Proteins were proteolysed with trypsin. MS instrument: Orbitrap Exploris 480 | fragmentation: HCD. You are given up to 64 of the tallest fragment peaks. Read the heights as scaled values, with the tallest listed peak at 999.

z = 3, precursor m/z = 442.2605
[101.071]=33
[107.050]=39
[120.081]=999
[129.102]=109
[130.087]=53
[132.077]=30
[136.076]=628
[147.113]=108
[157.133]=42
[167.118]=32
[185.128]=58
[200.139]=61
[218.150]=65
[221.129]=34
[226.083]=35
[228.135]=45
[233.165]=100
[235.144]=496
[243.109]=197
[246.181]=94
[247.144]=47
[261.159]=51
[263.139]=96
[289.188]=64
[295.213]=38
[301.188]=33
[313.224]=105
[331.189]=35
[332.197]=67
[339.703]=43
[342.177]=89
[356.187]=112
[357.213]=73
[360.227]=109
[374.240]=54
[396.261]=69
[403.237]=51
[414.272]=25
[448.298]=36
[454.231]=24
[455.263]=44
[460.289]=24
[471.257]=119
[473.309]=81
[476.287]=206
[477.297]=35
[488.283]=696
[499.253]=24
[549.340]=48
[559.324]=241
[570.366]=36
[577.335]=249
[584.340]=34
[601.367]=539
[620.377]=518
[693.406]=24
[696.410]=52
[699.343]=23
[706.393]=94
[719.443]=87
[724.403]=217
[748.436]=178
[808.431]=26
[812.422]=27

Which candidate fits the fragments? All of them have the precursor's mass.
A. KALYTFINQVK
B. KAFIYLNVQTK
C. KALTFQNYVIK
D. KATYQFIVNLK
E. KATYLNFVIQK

A fits best. Count of matched b and y ions: 12 for A, 3 for B, 4 for C, 5 for D and 5 for E.

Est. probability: 99%
Labelled peaks:
| m/z | ion |
|---|---|
| 120.081 | Imm-F |
| 488.283 | y4+ |
| 136.076 | Imm-Y |
| 601.367 | y5+ |
| 577.335 | b5+ |
| 559.324 | b5-H2O+ |
| 724.403 | b6+ |
| 476.287 | b4+ |
| 243.109 | int(NQ) |
| 748.436 | y6+ |
| 471.257 | y4-NH3+ |
| 129.102 | y1-H2O+ |
| 147.113 | y1+ |
| 313.224 | b3+ |
| 233.165 | int(FI-CO) |
| 246.181 | y2+ |
| 706.393 | b6-H2O+ |
| 342.177 | int(NQV) |
| 357.213 | y3-NH3+ |
| 200.139 | b2+ |
| 185.128 | int(AL) |
| 374.240 | y3+ |
| 130.087 | y1-NH3+ |
| 696.410 | a6+ |
| 261.159 | int(FI) |
| 549.340 | a5+ |
| 228.135 | int(IN) |
| 455.263 | int(INQV) |
| 157.133 | int(AL-CO) |
| 295.213 | b3-H2O+ |
| 584.340 | y5-NH3+ |
| 101.071 | Imm-Q |
| 301.188 | y5++ |